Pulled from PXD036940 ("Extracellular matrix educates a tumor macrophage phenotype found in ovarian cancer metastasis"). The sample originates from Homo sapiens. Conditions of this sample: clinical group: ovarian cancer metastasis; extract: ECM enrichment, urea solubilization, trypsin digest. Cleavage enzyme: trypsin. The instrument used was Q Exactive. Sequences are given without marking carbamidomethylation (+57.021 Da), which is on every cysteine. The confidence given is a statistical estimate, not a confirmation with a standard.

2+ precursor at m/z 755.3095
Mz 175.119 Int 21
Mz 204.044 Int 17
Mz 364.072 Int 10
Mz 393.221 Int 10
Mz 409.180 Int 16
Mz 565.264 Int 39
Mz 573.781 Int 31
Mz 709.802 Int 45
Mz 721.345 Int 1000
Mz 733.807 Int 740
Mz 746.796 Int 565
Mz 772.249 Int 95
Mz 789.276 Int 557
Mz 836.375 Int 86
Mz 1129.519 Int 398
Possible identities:
#1 (+43.01)-CCPGRDPACFAR (90%)
Mass error: -1.8 ppm; Bond coverage: 6 of 11; From protein: Somatomedin-B and thrombospondin type-1 domain-containing protein (SBSPON, Q8IVN8); Location: 28-39
Labelled peaks:
Mz 175.119 Int 21 = y1
Mz 204.044 Int 17 = b1
Mz 364.072 Int 10 = b2
Mz 393.221 Int 10 = y3
Mz 409.180 Int 16 = ?
Mz 565.264 Int 39 = y10-17(2+)
Mz 573.781 Int 31 = y10(2+)
Mz 709.802 Int 45 = ?
Mz 721.345 Int 1000 = y6
Mz 733.807 Int 740 = ?
Mz 746.796 Int 565 = precursor-17(2+)
Mz 772.249 Int 95 = b6-17
Mz 789.276 Int 557 = b6
Mz 836.375 Int 86 = y7
Mz 1129.519 Int 398 = y10-17